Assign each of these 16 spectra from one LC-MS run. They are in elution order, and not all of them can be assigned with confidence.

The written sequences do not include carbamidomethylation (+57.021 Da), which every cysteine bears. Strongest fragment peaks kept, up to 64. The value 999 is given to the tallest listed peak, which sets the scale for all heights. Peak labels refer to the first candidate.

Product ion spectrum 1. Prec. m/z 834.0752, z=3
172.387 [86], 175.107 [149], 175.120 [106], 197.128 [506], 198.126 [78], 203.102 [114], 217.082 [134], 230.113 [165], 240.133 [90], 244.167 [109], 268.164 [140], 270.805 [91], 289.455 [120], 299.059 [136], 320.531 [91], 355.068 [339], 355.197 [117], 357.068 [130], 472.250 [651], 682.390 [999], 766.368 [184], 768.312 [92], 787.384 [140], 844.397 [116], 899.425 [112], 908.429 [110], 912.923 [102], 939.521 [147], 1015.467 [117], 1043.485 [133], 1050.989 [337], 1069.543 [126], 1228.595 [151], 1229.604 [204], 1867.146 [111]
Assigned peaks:
175.120 y1 +R
472.250 y4 +PAE
682.390 y6 +PI
939.521 y8 +EK
1228.595 y10 +CE
1015.467 y18^2
1050.989 y19^2 +A
203.102 b2 +TT
899.425 y16-NH3^2
175.107 a2
197.128 internal PV
268.164 internal PVA
355.197 internal EKP
1229.604 y10 13C
Match: TTPVASQQNASSVCEEKPIPAER as its M+1 isotope - highly likely

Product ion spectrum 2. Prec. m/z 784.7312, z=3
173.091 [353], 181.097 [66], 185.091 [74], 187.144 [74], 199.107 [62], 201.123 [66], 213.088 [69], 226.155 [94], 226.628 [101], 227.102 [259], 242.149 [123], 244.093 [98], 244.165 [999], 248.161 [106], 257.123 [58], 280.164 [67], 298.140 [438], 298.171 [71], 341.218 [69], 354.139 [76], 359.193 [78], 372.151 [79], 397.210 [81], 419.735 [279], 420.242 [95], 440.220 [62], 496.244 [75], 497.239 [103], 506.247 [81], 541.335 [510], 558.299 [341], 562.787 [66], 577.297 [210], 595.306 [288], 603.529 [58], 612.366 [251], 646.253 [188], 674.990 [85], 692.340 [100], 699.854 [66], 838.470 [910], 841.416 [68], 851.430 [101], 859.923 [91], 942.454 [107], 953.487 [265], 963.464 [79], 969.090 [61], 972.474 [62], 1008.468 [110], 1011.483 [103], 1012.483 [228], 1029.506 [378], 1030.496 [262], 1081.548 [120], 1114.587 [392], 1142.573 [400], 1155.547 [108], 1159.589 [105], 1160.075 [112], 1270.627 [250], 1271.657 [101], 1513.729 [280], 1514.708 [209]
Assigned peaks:
244.165 y2 +PK
541.335 y5 +PTV
612.366 y6 +A
838.470 y8 +PE
419.735 y8^2
953.487 y9 +D
1081.548 y10 +Q
173.091 b2 +TA
558.299 b5 +TQR
841.416 b8 +PEG
942.454 b9 +T
1029.506 b10 +S
1142.573 b11 +L
1270.627 b12 +Q
699.854 b13^2 +Q
1513.729 b14 +D
226.155 y2-H2O
298.171 y6-NH3^2
1011.483 b10-H2O
1012.483 b10-NH3
506.247 b10-H2O^2
562.787 b11-H2O^2
1114.587 a11
181.097 internal PT-H2O
185.091 internal DP-CO
199.107 internal PT
201.123 internal SL
213.088 internal DP
227.102 internal PE
242.149 internal LQ
244.093 internal QD
257.123 internal QQ
298.140 internal PEA
359.193 internal GTSL
372.151 internal QQD
595.306 internal PEAPTV
Match: TATQRPEGTSLQQDPEAPTVPK as its M+1 isotope - highly likely

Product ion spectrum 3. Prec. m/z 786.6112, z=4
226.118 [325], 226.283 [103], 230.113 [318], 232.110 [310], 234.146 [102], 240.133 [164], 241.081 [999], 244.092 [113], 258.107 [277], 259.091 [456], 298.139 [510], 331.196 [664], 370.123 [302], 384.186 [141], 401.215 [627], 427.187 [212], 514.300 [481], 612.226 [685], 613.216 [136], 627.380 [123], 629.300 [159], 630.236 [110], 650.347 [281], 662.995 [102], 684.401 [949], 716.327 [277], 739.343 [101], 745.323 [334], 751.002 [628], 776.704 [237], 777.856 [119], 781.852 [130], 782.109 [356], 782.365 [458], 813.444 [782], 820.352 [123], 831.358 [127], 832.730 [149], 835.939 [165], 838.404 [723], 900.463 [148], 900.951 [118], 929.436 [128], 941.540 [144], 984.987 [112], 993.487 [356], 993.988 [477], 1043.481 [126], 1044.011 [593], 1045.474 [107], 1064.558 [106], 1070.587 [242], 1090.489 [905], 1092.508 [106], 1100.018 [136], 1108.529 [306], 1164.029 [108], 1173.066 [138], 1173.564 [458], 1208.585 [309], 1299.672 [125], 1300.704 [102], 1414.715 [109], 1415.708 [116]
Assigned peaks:
401.215 y3 +PER
514.300 y4 +L
627.380 y5 +I
684.401 y6 +G
813.444 y7 +E
941.540 y8 +K
1070.587 y9 +E
1299.672 y11 +TQ
650.347 y11^2
1414.715 y12 +D
835.939 y14^2 +KQ
900.463 y15^2 +E
993.487 y17^2 +GE
1044.011 y18^2 +T
1108.529 y19^2 +E
1173.066 y20^2 +E
782.365 y20^3
1208.585 y21^2 +A
838.404 y22^3 +P
258.107 b2 +QE
630.236 b5 +EEN
820.352 b21^3
384.186 y3-NH3
984.987 y17-NH3^2
1100.018 y19-NH3^2
241.081 b2-NH3
370.123 b3-NH3
612.226 b5-H2O
613.216 b5-NH3
230.113 a2
781.852 precursor-H2O^4
782.109 precursor-NH3^4
244.092 internal EN
259.091 internal EE
298.139 internal PAE
993.988 y17^2 13C
1173.564 y20^2 13C
1415.708 y12 13C
Match: QEEENPAEETGEEKQDTQEKEGILPER as its M+1 isotope - highly likely

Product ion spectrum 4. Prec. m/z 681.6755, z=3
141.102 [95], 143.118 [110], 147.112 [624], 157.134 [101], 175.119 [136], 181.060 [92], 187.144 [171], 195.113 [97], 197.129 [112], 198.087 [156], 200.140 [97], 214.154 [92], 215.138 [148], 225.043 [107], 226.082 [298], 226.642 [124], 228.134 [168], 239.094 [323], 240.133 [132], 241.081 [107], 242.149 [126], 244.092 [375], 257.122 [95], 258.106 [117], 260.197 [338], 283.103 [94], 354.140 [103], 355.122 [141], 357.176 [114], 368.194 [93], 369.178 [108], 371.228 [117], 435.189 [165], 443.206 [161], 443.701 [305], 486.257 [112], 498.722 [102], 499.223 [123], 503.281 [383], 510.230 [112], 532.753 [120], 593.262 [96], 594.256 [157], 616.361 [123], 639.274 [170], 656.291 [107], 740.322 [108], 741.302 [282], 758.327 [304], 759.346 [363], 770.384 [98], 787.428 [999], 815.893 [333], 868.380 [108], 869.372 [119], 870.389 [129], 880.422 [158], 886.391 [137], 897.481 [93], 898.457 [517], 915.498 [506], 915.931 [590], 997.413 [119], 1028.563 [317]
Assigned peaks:
147.112 y1 +K
260.197 y2 +L
503.281 y4 +NE
616.361 y5 +I
787.428 y7 +GN
915.498 y8 +Q
1028.563 y9 +L
758.327 b6
886.391 b7 +Q
443.701 b7^2
770.384 b13^2
371.228 y3-H2O
486.257 y4-NH3
897.481 y8-H2O
898.457 y8-NH3
226.082 b2-NH3
354.140 b3-H2O
355.122 b3-NH3
740.322 b6-H2O
741.302 b6-NH3
868.380 b7-H2O
869.372 b7-NH3
435.189 b7-NH3^2
997.413 b8-NH3
498.722 b8-H2O^2
499.223 b8-NH3^2
200.140 internal NI-CO
214.154 internal QL-CO
228.134 internal NI
242.149 internal QL
244.092 internal NE
257.122 internal QQ
258.106 internal EQ
357.176 internal INE
Match: QNEKEEQQLQGNINELK as its M+1 isotope - highly likely

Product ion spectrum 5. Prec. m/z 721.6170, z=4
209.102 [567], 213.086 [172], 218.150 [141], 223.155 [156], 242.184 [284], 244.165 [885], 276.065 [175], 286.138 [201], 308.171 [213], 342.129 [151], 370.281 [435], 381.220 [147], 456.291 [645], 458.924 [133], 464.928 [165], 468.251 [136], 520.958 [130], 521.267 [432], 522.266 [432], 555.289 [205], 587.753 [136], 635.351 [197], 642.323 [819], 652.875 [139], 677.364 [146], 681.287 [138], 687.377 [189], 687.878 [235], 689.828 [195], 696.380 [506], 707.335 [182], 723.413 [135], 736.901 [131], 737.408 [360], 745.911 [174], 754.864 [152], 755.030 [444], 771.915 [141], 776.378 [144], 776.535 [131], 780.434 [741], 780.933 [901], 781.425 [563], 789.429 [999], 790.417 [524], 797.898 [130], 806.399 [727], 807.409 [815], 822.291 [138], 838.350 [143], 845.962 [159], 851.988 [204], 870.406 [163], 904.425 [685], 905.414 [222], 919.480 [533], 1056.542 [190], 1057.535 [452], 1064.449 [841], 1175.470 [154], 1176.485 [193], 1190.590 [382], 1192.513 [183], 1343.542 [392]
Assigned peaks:
244.165 y2 +PK
381.220 y3 +H
468.251 y4 +S
555.289 y5 +S
642.323 y6 +S
904.425 y8 +DF
1064.449 y9 +C
1192.513 y10 +Q
242.184 b2 +KI
370.281 b3 +K
223.155 b6^3 +PLS
652.875 b12^2
696.380 b13^2 +S
745.911 b14^2 +V
789.429 b15^2 +S
845.962 b16^2 +L
1175.470 y10-NH3
587.753 y10-H2O^2
687.377 b13-H2O^2
687.878 b13-NH3^2
736.901 b14-H2O^2
737.408 b14-NH3^2
780.434 b15-H2O^2
780.933 b15-NH3^2
276.065 internal CD
677.364 internal PLSEIH
Match: KIKPLSEIHSGNSVSLQCDFSSSHPK as its M+1 isotope - highly likely

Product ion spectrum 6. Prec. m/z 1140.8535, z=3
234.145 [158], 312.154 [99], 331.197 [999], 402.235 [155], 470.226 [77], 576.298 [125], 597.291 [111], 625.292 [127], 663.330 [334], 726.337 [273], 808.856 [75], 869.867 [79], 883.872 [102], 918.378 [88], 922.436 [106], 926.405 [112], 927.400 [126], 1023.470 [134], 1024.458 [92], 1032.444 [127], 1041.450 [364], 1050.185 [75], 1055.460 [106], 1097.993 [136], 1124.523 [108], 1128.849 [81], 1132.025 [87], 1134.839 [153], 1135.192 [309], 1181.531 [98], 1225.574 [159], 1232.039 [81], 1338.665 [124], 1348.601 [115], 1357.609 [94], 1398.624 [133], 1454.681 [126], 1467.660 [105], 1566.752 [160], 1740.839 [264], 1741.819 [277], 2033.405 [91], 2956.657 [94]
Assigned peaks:
234.145 y2 +SK
331.197 y3 +P
402.235 y4 +A
576.298 y6 +SS
663.330 y7 +S
922.436 y9 +CV
1023.470 y10 +T
1124.523 y11 +T
1225.574 y12 +T
1338.665 y13 +L
1566.752 y15 +LD
1740.839 y17 +SS
625.292 b6
726.337 b7 +T
926.405 b9 +AE
1055.460 b10 +E
883.872 b17^2
927.400 b18^2 +S
1041.450 b20^2 +LD
1097.993 b21^2 +L
312.154 b3-H2O
470.226 b5-H2O
918.378 b18-H2O^2
1032.444 b20-H2O^2
1134.839 precursor-NH3^3
Match: EVTSAHTAEETTGNNHSSLDLTTTCVSSSAPSK as its M+1 isotope - highly likely

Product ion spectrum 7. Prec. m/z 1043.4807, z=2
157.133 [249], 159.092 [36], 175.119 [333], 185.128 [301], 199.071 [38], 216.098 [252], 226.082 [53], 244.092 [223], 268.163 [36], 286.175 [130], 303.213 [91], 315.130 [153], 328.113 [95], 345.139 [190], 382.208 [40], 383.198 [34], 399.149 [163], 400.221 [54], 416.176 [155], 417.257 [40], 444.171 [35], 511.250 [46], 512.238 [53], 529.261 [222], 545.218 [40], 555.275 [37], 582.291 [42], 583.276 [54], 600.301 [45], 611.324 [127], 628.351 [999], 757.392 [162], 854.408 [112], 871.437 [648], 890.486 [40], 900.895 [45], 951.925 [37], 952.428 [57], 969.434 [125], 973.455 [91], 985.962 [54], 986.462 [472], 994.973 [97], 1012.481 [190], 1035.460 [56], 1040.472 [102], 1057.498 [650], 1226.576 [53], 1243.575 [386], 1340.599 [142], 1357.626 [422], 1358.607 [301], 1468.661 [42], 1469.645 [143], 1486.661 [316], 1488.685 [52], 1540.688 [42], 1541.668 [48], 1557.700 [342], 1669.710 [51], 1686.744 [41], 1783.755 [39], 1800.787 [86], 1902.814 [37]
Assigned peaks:
175.119 y1 +R
303.213 y2 +K
417.257 y3 +N
628.351 y5 +PN
757.392 y6 +E
871.437 y7 +N
986.462 y8 +D
1057.498 y9 +A
1243.575 y10 +W
1357.626 y11 +N
1486.661 y12 +E
1557.700 y13 +A
1686.744 y14 +E
1800.787 y15 +N
900.895 y15^2
185.128 b2 +AL
286.175 b3 +T
400.221 b4 +N
529.261 b5 +E
600.301 b6 +A
1669.710 b15
1783.755 b16 +N
611.324 y5-NH3
854.408 y7-NH3
969.434 y8-NH3
1040.472 y9-NH3
1340.599 y11-NH3
1468.661 y12-H2O
1469.645 y12-NH3
1540.688 y13-NH3
268.163 b3-H2O
382.208 b4-H2O
511.250 b5-H2O
512.238 b5-NH3
582.291 b6-H2O
583.276 b6-NH3
157.133 a2
216.098 internal TN
226.082 internal NE-H2O
244.092 internal NE
315.130 internal NEA
345.139 internal TNE
416.176 internal TNEA
444.171 internal NEAE
159.092 imm(W)
Match: ALTNEAENWADNEPNNKR - almost certain

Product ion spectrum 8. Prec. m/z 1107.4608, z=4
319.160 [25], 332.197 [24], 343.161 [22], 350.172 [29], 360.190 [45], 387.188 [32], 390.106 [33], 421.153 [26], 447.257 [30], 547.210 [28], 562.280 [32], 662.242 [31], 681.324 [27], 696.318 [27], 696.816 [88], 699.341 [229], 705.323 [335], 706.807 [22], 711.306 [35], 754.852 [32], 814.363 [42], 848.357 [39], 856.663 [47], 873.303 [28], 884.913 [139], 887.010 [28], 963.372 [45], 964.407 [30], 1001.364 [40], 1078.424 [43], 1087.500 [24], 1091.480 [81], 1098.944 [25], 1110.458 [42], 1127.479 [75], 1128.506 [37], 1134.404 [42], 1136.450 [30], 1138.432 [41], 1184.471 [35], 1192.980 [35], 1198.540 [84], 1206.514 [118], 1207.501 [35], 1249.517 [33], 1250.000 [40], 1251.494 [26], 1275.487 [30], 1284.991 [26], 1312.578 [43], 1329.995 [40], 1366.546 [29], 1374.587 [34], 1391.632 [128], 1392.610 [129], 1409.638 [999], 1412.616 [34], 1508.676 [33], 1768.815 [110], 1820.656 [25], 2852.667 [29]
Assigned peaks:
319.160 y3 +DGK
447.257 y4 +K
562.280 y5 +D
699.341 y6 +H
350.172 y6^2
814.363 y7 +D
1198.540 y11
1312.578 y12 +N
1409.638 y13 +P
705.323 y13^2
754.852 y14^2 +V
1768.815 y16 +PY
884.913 y16^2
387.188 b4
547.210 b5 +C
662.242 b6 +D
1078.424 b19^2
681.324 y6-H2O
1391.632 y13-H2O
1392.610 y13-NH3
696.318 y13-H2O^2
696.816 y13-NH3^2
1127.479 y20-NH3^2
873.303 b8-NH3
1001.364 b9-NH3
343.161 internal NLD
360.190 internal PYV
390.106 internal CDN
421.153 internal CPY
Match: IGDTCDNNQDIDEDGHQNNLDNCPYVPNANQADHDKDGK as its M+1 isotope - about even; IGDTCDNN(+0.98)QDIDEDGHQNNLDNCPYVPNANQADHDKDGK - less likely; IGDTCDNNQ(+0.98)DIDEDGHQNNLDNCPYVPNANQADHDKDGK - less likely; IGDTCDN(+0.98)NQDIDEDGHQNNLDNCPYVPNANQADHDKDGK - less likely

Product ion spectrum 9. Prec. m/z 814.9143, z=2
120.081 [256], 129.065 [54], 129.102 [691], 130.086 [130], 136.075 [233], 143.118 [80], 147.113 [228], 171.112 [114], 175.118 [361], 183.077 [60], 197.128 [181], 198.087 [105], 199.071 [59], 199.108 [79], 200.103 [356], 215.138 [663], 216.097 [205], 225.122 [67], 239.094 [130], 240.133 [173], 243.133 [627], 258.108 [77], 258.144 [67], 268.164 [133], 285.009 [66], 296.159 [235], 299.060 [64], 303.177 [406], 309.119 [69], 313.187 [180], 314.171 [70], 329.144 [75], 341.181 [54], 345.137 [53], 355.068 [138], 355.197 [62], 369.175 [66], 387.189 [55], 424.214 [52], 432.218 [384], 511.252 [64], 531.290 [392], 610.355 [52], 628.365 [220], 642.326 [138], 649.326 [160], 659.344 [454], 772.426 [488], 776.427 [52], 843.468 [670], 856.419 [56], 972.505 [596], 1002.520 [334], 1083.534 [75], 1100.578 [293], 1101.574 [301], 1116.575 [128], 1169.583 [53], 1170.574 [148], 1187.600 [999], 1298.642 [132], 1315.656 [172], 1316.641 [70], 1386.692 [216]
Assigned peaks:
175.118 y1 +R
303.177 y2 +Q
432.218 y3 +E
531.290 y4 +V
659.344 y5 +Q
772.426 y6 +L
843.468 y7 +A
972.505 y8 +E
1100.578 y9 +Q
1187.600 y10 +S
1315.656 y11 +Q
1386.692 y12 +A
243.133 b2 +EL
314.171 b3 +A
642.326 y5-NH3
1083.534 y9-NH3
1169.583 y10-H2O
1170.574 y10-NH3
1298.642 y11-NH3
649.326 y11-H2O^2
225.122 b2-H2O
296.159 b3-H2O
424.214 b4-H2O
511.252 b5-H2O
215.138 a2
198.087 internal QS-H2O
200.103 internal AQ
216.097 internal QS
258.108 internal QE
313.187 internal LAQ
329.144 internal QEA
345.137 internal SQE
1101.574 y9 13C
Match: ELAQSQEALQVEQR - almost certain

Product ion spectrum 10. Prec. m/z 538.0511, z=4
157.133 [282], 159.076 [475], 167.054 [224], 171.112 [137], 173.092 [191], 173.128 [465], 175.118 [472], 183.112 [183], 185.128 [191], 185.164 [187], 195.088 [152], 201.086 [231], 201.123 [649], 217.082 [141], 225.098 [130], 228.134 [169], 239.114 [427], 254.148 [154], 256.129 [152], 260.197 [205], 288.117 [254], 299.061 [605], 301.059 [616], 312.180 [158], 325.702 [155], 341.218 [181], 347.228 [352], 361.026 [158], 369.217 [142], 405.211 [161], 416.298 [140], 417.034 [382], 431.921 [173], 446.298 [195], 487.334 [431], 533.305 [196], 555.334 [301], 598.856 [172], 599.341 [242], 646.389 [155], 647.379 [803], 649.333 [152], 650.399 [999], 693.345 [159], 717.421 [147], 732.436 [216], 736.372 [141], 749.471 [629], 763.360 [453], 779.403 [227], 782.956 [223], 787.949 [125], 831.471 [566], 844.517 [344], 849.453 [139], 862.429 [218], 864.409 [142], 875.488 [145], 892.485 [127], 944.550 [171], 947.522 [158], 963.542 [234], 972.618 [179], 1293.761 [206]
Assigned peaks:
260.197 y2 +LK
347.228 y3 +S
446.298 y4 +V
844.517 y8
972.618 y9 +K
555.334 y10^2 +H
598.856 y11^2 +S
1293.761 y12 +P
647.379 y12^2
431.921 y12^3
732.436 y14^2 +GL
782.956 y15^2 +T
831.471 y16^2 +P
201.123 b2 +IS
183.112 b2-H2O
254.148 b3-H2O
173.128 a2
256.129 internal PTG
288.117 internal SAE
Match: ISAESPTGLPSHKGELVVSLK - almost certain

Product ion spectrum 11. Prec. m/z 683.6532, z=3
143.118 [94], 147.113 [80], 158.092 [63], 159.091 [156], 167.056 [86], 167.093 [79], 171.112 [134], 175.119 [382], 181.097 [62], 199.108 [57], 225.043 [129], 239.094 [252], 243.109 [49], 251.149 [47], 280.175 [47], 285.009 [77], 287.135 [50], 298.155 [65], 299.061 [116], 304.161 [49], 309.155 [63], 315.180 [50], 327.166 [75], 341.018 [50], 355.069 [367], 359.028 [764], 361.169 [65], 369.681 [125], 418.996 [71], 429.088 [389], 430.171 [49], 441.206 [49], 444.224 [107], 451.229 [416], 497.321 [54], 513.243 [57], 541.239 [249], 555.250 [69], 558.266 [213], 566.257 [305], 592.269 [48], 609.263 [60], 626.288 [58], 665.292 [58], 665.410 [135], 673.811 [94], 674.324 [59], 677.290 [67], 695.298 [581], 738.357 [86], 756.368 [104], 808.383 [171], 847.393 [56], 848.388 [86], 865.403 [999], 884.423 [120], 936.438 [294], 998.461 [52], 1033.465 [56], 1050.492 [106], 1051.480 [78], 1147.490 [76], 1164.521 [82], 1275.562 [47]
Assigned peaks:
175.119 y1 +R
304.161 y2 +E
451.229 y3 +F
566.257 y4 +D
695.298 y5 +E
808.383 y6 +L
865.403 y7 +G
936.438 y8 +A
1050.492 y9 +N
1164.521 y10 +N
315.180 b2 +KW
158.092 b2^2
444.224 b3 +E
558.266 b4 +N
756.368 b6 +PT
884.423 b7 +Q
998.461 b8 +N
287.135 y2-NH3
677.290 y5-H2O
847.393 y7-H2O
1033.465 y9-NH3
1147.490 y10-NH3
1275.562 y11-NH3
298.155 b2-NH3
541.239 b4-NH3
738.357 b6-H2O
369.681 b6-H2O^2
143.118 internal GL-CO
171.112 internal GL
181.097 internal PT-H2O
199.108 internal PT
243.109 internal QN
309.155 internal PTQ-H2O
327.166 internal PTQ
430.171 internal WEN
441.206 internal NPTQ
555.250 internal PTQNN
626.288 internal PTQNNA
159.091 imm(W)
Match: KWENPTQNNAGLEDFER as its M+1 isotope - highly likely

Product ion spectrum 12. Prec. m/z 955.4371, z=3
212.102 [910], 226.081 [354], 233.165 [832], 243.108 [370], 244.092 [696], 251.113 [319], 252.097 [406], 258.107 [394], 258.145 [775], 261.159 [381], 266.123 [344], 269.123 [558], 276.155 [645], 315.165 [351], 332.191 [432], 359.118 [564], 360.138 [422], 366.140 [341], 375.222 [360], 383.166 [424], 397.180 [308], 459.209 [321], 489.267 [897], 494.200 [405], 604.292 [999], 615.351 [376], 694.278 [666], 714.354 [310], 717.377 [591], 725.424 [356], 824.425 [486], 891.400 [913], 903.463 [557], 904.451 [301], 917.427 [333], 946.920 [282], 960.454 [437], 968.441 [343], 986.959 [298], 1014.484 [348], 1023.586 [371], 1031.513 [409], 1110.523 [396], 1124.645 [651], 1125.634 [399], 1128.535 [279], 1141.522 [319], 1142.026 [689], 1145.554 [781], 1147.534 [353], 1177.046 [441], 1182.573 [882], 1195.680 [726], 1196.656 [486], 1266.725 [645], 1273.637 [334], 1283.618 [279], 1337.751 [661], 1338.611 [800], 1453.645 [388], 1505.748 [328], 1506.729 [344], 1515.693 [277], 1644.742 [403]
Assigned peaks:
276.155 y2 +EK
375.222 y3 +V
489.267 y4 +N
604.292 y5 +D
717.377 y6 +I
903.463 y7 +W
1031.513 y8 +Q
1145.554 y9 +N
1505.748 y12 +TMK
1141.522 y18^2
1177.046 y19^2 +A
212.102 b2 +NP
269.123 b3 +G
383.166 b4 +N
258.145 y2-H2O
1014.484 y8-NH3
1128.535 y9-NH3
251.113 b3-H2O
252.097 b3-NH3
366.140 b4-NH3
494.200 b5-NH3
397.180 internal PGNQ
1142.026 y18^2 13C
Match: NPGNQAAYEHFETMKNQWIDNVEK as its M+1 isotope - highly likely

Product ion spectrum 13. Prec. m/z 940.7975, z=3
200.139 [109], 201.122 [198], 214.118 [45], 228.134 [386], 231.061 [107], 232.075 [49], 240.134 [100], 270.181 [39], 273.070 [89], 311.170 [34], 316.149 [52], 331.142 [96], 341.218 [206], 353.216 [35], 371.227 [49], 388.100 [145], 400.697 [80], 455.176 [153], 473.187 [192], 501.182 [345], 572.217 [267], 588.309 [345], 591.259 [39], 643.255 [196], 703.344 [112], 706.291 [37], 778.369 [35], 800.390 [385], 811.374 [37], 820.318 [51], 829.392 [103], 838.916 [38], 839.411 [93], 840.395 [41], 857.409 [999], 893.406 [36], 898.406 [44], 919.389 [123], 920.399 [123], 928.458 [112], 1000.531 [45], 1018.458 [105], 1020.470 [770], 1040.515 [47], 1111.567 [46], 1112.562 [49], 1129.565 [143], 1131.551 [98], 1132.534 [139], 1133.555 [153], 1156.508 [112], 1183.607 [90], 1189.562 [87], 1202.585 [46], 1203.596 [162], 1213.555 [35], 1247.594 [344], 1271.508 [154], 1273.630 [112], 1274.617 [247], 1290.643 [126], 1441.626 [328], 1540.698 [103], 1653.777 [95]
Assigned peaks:
588.309 y5
703.344 y6 +D
800.390 y7 +P
400.697 y7^2
857.409 y8 +G
1020.470 y9 +Y
1133.555 y10 +L
1247.594 y11 +N
371.227 b3 +EKI
1000.531 b9
1129.565 b10 +E
240.134 b2-H2O
353.216 b3-H2O
1111.567 b10-H2O
200.139 internal NL-CO
201.122 internal SI
214.118 internal VN
228.134 internal NL
232.075 internal CA
331.142 internal CAV
1112.562 b10-H2O 13C
Match: EKITAQSIEELCAVNLYGPDAQVDR as its M+1 isotope - highly likely

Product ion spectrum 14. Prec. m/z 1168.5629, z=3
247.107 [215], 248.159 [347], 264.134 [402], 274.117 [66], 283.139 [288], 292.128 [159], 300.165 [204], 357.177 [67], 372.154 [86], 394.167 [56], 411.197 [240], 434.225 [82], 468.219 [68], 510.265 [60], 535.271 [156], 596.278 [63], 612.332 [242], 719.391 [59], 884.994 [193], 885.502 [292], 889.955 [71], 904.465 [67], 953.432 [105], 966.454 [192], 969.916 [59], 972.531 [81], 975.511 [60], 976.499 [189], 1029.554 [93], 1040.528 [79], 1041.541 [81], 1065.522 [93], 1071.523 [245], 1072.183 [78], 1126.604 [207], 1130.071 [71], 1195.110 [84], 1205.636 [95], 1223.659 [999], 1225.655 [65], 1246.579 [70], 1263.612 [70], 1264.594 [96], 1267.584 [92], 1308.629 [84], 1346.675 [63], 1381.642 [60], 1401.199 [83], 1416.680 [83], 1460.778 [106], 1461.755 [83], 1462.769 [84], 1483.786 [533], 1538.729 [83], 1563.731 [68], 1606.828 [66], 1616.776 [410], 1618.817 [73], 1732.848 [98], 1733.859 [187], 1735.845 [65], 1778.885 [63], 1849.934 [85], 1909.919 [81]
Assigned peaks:
248.159 y2 +TK
434.225 y4 +AD
535.271 y5 +T
719.391 y7 +AL
972.531 y10 +PGV
1029.554 y11 +G
1126.604 y12 +P
1223.659 y13 +P
612.332 y13^2
1483.786 y15 +PY
1778.885 y18 +GTH
889.955 y18^2
1849.934 y19 +A
1130.071 y22^2 +YFV
1401.199 y27^2
1071.523 y31^3
292.128 b2 +QY
1205.636 y13-H2O
274.117 b2-H2O
372.154 b3-NH3
264.134 a2
357.177 internal QEV
Match: QYPAN(+0.98)QGQEVEYFVAGTHPYPPGPGVALTADTK - less likely; QYPANQGQEVEYFVAGTHPYPPGPGVALTADTK as its M+1 isotope - less likely; QYPANQ(+0.98)GQEVEYFVAGTHPYPPGPGVALTADTK - less likely; QYPANQGQ(+0.98)EVEYFVAGTHPYPPGPGVALTADTK - less likely

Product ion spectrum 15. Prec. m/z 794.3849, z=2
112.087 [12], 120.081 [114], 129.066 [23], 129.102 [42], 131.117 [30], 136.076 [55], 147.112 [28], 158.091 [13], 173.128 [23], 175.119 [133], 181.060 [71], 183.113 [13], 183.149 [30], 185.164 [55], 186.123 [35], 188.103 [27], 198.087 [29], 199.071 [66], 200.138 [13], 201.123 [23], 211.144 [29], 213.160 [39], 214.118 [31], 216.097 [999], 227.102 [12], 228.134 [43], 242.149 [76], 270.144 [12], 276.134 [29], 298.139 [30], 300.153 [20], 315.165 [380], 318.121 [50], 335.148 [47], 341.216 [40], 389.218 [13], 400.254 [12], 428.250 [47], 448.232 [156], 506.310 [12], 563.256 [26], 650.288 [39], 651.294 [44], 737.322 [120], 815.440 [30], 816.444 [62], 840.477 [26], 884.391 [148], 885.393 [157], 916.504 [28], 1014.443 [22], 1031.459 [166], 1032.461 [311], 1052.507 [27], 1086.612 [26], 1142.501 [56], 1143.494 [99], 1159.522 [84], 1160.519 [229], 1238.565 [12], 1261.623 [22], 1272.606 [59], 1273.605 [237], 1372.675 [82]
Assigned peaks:
175.119 y1 +R
335.148 y2 +C
448.232 y3 +I
563.256 y4 +D
650.288 y5 +S
737.322 y6 +S
884.391 y7 +F
1031.459 y8 +F
1159.522 y9 +Q
1272.606 y10 +L
216.097 b2 +SQ
315.165 b3 +V
428.250 b4 +L
158.091 y1-NH3
318.121 y2-NH3
1142.501 y9-NH3
198.087 b2-H2O
199.071 b2-NH3
298.139 b3-NH3
188.103 a2
400.254 a4
185.164 internal VL-CO
200.138 internal QV-CO
213.160 internal VL
228.134 internal QV
242.149 internal LQ
276.134 internal QF
341.216 internal QVL
389.218 internal LQF
112.087 imm(R-NH3)
120.081 imm(F)
651.294 y5 13C
885.393 y7 13C
1032.461 y8 13C
1160.519 y9 13C
1273.605 y10 13C
Match: SQVLQFFSSDICR as its M+1 isotope - highly likely

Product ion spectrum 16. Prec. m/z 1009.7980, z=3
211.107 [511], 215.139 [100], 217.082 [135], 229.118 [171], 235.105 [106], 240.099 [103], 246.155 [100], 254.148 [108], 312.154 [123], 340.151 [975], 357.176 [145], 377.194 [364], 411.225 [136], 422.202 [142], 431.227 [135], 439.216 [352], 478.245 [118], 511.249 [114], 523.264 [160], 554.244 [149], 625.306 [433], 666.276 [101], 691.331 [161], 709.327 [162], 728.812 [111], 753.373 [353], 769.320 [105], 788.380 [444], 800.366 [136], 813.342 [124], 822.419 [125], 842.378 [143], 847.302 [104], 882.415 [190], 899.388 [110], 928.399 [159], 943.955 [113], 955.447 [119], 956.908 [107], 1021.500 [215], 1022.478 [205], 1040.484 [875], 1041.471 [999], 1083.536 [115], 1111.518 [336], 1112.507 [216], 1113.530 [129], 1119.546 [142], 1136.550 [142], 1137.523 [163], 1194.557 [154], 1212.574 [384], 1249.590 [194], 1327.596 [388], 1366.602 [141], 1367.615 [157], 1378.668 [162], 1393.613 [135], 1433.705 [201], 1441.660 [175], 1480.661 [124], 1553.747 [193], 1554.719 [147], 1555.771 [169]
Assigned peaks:
377.194 y3 +AMR
478.245 y4 +T
625.306 y5 +F
753.373 y6 +Q
882.415 y7 +E
1040.484 y9 +GT
1111.518 y10 +A
1212.574 y11 +T
1327.596 y12 +D
1553.747 y14 +IL
1022.478 y9-H2O
1194.557 y11-H2O
955.447 y17-NH3^2
Match: (+43.01)-QVEVDAQQCMLEILDTAGTEQFTAMR - highly likely

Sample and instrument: Species sampled: Homo sapiens. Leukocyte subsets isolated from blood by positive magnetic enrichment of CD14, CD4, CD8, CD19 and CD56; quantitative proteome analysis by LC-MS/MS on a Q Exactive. The sample: clinical group: rheumatoid arthritis; material: CD8+ T cells; treatment: tocilizumab; time: 4 months; method: LC-MS/MS Q Exactive. Cleavage enzyme: trypsin. The technique used to fragment the peptides was HCD.